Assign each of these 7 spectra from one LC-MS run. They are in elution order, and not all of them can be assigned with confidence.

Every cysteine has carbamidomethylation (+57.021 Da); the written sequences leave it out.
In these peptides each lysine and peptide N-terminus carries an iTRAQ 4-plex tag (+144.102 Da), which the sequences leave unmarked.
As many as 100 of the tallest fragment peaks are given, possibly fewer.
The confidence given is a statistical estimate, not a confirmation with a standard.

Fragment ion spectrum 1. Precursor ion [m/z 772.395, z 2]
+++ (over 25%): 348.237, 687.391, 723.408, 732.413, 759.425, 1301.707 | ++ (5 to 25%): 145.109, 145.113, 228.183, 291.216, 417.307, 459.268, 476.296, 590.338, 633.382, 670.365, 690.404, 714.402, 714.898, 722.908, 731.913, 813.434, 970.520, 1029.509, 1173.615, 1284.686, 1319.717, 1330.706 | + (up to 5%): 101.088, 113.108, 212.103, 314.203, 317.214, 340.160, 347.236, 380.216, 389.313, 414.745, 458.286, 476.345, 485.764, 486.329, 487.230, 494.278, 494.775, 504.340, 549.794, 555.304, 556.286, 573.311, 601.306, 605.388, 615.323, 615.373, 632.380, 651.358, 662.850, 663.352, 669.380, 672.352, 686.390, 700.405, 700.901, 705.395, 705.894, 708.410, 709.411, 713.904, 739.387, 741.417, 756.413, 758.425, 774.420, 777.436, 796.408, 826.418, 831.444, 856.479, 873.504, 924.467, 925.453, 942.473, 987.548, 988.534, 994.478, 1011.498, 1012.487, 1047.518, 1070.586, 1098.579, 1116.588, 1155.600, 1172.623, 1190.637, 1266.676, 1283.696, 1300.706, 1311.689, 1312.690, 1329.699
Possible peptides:
- KSEGS(ph)PNQGK, 0.99
Molecular formula: C53[13C]9H107N17[15N]3O23P
Order not shown by the fragments: none
Interpreted peaks: y_1 = 291.216 | y_2 = 348.237 | y_3 = 476.296 | y_4 = 590.338 | y_5 = 687.391 | b_1 = 417.307 | b_2 = 504.340 | b_3 = 633.382 | b_4 = 690.404 | y_3-H2O = 458.286 | y_3-NH3 = 459.268 | y_4-NH3 = 573.311 | y_5-NH3 = 670.365 | y_6-H3PO4 = 756.413 | y_7-H3PO4 = 813.434 | y_8-H3PO4 = 942.473 | y_9-H3PO4 = 1029.509 | b_2-H2O = 486.329 | b_3-H2O = 615.373 | b_5-H3PO4 = 759.425 | b_5-H3PO4^2 = 380.216 | b_6-H3PO4 = 856.479 | b_7-H3PO4 = 970.520 | b_7-H3PO4^2 = 485.764 | b_8-H3PO4 = 1098.579 | b_8-H3PO4^2 = 549.794 | b_9-H3PO4 = 1155.600 | a_1 = 389.313 | a_2 = 476.345 | a_3 = 605.388 | p-H3PO4^2 = 723.408 | internal PN = 212.103 | internal PNQ = 340.160 | whole tag = 145.109

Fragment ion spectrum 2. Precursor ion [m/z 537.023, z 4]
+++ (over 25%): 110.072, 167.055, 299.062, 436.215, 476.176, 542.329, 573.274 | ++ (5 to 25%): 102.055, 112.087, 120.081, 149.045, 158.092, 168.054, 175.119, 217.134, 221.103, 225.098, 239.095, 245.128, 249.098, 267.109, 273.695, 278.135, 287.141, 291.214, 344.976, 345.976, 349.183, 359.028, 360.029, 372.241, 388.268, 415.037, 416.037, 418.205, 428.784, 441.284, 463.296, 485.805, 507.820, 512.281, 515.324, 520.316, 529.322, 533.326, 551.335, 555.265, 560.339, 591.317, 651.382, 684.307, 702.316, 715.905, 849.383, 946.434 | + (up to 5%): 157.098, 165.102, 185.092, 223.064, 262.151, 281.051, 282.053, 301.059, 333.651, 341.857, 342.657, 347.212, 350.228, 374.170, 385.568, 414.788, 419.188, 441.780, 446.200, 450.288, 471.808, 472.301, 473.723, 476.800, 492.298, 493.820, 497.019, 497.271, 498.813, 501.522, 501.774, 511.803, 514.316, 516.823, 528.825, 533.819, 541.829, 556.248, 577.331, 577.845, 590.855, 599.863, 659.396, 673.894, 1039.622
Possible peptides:
- RKTS(ph)LSASPFEHSSSR, 0.65
- RKT(ph)SLSASPFEHSSSR, 0.35
These differ only in where the modification sits.
Interpreted peaks under the best match: y_1 = 175.119 | y_2 = 262.151 | y_3 = 349.183 | y_4 = 436.215 | y_5 = 573.274 | y_5^2 = 287.141 | y_6 = 702.316 | y_7 = 849.383 | y_8 = 946.434 | y_8^2 = 473.723 | y_1-NH3 = 158.092 | y_2-NH3 = 245.128 | y_4-H2O = 418.205 | y_4-NH3 = 419.188 | y_5-H2O = 555.265 | y_5-NH3 = 556.248 | y_5-H2O^2 = 278.135 | y_6-H2O = 684.307 | y_6-H2O^2 = 342.657 | b_4-H3PO4^2 = 372.241 | b_5-H3PO4^2 = 428.784 | b_6-H3PO4^2 = 472.301 | b_6-H2O^2 = 512.281 | b_7-H3PO4^2 = 507.820 | b_8-H3PO4^2 = 551.335 | b_8-H2O^2 = 591.317 | b_9-H3PO4^2 = 599.863 | internal SP-CO = 157.098 | internal SP = 185.092 | internal HS = 225.098 | internal EH-H2O = 249.098 | internal EH = 267.109 | internal PFE = 374.170 | imm E = 102.055 | imm H = 110.072 | imm R-NH3 = 112.087 | imm F = 120.081

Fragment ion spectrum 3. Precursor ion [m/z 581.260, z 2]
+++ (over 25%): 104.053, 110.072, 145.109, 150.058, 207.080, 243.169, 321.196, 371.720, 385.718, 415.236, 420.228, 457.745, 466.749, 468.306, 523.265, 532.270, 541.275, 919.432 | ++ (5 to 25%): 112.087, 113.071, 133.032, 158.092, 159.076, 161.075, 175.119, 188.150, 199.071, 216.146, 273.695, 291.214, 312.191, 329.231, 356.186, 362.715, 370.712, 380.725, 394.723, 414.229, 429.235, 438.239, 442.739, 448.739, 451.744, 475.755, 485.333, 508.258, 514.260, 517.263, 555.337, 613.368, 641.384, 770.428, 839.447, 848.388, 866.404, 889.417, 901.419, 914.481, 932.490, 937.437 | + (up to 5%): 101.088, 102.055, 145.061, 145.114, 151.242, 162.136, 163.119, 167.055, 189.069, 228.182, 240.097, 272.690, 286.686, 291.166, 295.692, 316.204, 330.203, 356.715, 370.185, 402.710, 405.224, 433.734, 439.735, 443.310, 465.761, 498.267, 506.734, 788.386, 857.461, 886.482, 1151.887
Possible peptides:
- ALRSS(ph)ESGM, 0.98
Molecular formula: C40[13C]3H77N13[15N]O19PS
Order not shown by the fragments: E6-S7
Interpreted peaks: y_1 = 150.058 | y_2 = 207.080 | b_1 = 216.146 | b_2 = 329.231 | b_3 = 485.333 | b_4^2 = 286.686 | b_5^2 = 370.185 | b_8^2 = 506.734 | y_2-H2O = 189.069 | y_8-H3PO4 = 848.388 | b_3-NH3 = 468.306 | b_4-NH3 = 555.337 | b_5-H3PO4 = 641.384 | b_5-H3PO4^2 = 321.196 | b_6-H3PO4 = 770.428 | b_6-H3PO4^2 = 385.718 | b_7-H3PO4 = 857.461 | b_7-H3PO4^2 = 429.235 | b_8-H3PO4 = 914.481 | b_8-H3PO4^2 = 457.745 | a_1 = 188.150 | p-H3PO4^2 = 532.270 | internal SG = 145.061 | imm E = 102.055 | imm M = 104.053 | imm R-NH3 = 112.087 | whole tag = 145.109

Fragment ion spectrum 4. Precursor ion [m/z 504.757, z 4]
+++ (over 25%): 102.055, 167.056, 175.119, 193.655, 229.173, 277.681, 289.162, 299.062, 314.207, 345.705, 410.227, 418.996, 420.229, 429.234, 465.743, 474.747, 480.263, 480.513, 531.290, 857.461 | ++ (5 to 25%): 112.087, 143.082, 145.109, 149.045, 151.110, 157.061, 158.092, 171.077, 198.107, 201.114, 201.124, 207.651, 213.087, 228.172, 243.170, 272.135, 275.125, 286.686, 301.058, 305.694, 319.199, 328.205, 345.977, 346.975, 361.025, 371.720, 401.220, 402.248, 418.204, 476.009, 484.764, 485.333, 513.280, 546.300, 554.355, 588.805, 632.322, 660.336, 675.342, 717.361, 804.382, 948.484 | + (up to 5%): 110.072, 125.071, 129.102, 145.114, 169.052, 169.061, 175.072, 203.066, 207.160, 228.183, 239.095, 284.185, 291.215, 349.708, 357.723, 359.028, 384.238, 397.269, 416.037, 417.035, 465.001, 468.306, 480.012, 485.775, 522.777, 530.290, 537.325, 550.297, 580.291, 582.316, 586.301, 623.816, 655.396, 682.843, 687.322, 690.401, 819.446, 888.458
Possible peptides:
- RLAS(ph)TSDIEEKENR, 0.95
Molecular formula: C74[13C]6H139N24[15N]2O32P
Order not shown by the fragments: none
Interpreted peaks: y_1 = 175.119 | y_2 = 289.162 | y_3 = 418.204 | y_4 = 690.401 | y_4^2 = 345.705 | y_5 = 819.446 | y_5^2 = 410.227 | y_6 = 948.484 | y_6^2 = 474.747 | y_7^2 = 531.290 | y_8^2 = 588.805 | y_9^2 = 632.322 | y_10^2 = 682.843 | b_1^2 = 151.110 | b_2^2 = 207.651 | b_3 = 485.333 | b_3^2 = 243.170 | y_1-NH3 = 158.092 | y_2-NH3 = 272.135 | y_5-H2O^2 = 401.220 | y_6-H2O^2 = 465.743 | y_7-NH3^2 = 522.777 | y_8-NH3^2 = 580.291 | y_11-H3PO4^2 = 717.361 | b_2-NH3 = 397.269 | b_3-NH3 = 468.306 | b_4-H3PO4 = 554.355 | b_4-H3PO4^2 = 277.681 | b_5-H3PO4 = 655.396 | b_5-H3PO4^2 = 328.205 | b_6-H3PO4^2 = 371.720 | b_7-H3PO4 = 857.461 | b_7-H3PO4^2 = 429.234 | b_8-H3PO4^2 = 485.775 | b_9-H3PO4^2 = 550.297 | p-H3PO4^4 = 480.263 | internal SD-CO = 175.072 | internal SD = 203.066 | internal EK-H2O = 384.238 | internal EK = 402.248 | internal EEKE = 660.336 | imm E = 102.055 | imm R-NH3 = 112.087 | whole tag = 145.109 | p-H3PO4^4+i = 480.513

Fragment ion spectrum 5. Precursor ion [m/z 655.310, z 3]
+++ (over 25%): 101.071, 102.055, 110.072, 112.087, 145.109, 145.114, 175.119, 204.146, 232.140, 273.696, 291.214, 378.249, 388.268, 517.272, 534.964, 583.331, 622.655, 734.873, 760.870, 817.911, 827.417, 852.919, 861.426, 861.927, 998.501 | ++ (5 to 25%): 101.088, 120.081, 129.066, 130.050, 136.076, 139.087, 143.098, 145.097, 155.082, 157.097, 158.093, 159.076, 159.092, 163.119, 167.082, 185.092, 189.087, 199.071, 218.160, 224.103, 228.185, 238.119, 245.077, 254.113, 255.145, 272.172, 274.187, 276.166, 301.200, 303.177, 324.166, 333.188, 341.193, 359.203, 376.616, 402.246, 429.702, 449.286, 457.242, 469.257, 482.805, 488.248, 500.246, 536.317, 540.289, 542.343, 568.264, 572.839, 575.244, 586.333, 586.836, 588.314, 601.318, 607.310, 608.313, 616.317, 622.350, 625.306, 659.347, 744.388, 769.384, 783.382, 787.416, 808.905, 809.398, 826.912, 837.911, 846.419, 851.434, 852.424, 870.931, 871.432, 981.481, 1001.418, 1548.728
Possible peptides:
- SPS(ph)WQRPNQAAPSTGR, 0.75
- S(ph)PSWQRPNQAAPSTGR, 0.20
These differ only in where the modification sits.
Interpreted peaks under the best match: y_1 = 175.119 | y_3 = 333.188 | y_5 = 517.272 | y_6 = 588.314 | y_7 = 659.347 | y_10 = 998.501 | y_13^2 = 734.873 | b_1 = 232.140 | y_1-NH3 = 158.093 | y_5-NH3 = 500.246 | y_10-NH3 = 981.481 | b_14-H3PO4^2 = 817.911 | b_15-H3PO4^2 = 846.419 | a_1 = 204.146 | a_2 = 301.200 | p-H3PO4^3 = 622.655 | imm Q = 101.071 | imm R-NH3 = 112.087 | imm W = 159.092 | whole tag = 145.109

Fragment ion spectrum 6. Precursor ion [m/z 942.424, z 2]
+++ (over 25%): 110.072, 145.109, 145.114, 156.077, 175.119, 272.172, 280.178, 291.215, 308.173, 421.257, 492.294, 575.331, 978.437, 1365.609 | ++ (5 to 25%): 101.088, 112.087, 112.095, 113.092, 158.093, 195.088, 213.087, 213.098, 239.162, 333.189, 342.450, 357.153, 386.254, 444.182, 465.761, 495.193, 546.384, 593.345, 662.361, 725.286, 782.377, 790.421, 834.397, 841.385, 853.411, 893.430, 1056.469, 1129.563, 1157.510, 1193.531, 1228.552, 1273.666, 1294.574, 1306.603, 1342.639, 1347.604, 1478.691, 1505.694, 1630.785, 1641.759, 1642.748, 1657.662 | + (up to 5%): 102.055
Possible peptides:
- YLATSQPRPDS(ph)SGSGH, 0.90
- YLATSQPRPDSS(ph)GSGH, 0.10
These differ only in where the modification sits.
Molecular formula: C73[13C]3H119N23[15N]O30P
Order not shown by the fragments: S5-D10, G13-S14
Interpreted peaks under the best match: y_1 = 156.077 | y_2 = 213.098 | y_4 = 357.153 | y_5 = 444.182 | b_1 = 308.173 | b_2 = 421.257 | b_3 = 492.294 | b_4 = 593.345 | b_10 = 1273.666 | y_2-H2O = 195.088 | y_8-H3PO4 = 725.286 | y_10-H3PO4 = 978.437 | y_12-H3PO4 = 1193.531 | y_13-H3PO4 = 1294.574 | y_14-H3PO4 = 1365.609 | y_15-H3PO4 = 1478.691 | b_4-H2O = 575.331 | b_5-H2O = 662.361 | b_6-H2O = 790.421 | b_15-H3PO4 = 1630.785 | a_1 = 280.178 | p-H3PO4^2 = 893.430 | internal PD = 213.087 | imm H = 110.072 | imm R-NH3 = 112.087 | whole tag = 145.109

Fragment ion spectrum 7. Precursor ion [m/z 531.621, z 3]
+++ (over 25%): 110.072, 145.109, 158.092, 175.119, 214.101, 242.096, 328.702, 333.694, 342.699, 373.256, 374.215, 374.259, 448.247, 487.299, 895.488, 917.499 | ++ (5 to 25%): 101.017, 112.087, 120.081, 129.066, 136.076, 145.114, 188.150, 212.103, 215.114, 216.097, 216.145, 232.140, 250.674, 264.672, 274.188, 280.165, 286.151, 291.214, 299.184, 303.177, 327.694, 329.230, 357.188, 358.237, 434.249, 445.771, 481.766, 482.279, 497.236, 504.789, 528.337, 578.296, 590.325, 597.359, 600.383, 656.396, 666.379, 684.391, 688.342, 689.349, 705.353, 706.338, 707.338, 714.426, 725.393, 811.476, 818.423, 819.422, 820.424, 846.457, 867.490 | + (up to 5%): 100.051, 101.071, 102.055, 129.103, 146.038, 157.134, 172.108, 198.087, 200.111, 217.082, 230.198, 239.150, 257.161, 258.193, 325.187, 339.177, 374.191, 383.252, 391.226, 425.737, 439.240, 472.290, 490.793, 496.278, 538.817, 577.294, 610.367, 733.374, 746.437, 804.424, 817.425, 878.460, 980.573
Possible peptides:
- RVQS(ph)SPNLLAAGR, 0.80
- RVQSS(ph)PNLLAAGR, 0.20
These differ only in where the modification sits.
Interpreted peaks under the best match: y_1 = 175.119 | y_2 = 232.140 | y_3 = 303.177 | y_4 = 374.215 | y_5 = 487.299 | y_6 = 600.383 | y_7 = 714.426 | y_8 = 811.476 | b_3 = 528.337 | b_3^2 = 264.672 | b_7^2 = 497.236 | y_1-NH3 = 158.092 | y_2-NH3 = 215.114 | y_3-NH3 = 286.151 | y_4-NH3 = 357.188 | b_2-NH3 = 383.252 | b_4-H3PO4 = 597.359 | b_4-H3PO4^2 = 299.184 | b_5-H3PO4 = 684.391 | b_5-H3PO4^2 = 342.699 | b_6-H3PO4^2 = 391.226 | b_7-H3PO4 = 895.488 | b_7-H3PO4^2 = 448.247 | b_8-H3PO4^2 = 504.789 | internal AG = 129.066 | internal PN = 212.103 | internal PNL = 325.187 | imm Q = 101.071 | imm R-NH3 = 112.087 | whole tag = 145.109

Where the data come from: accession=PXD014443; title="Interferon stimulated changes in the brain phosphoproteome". Species: Mus musculus. Experimental condition: material: primary astrocytes; extract: singly phosphorylated peptides; fraction: 2. The digest was prepared with trypsin. What were the spectra measured on? Q Exactive.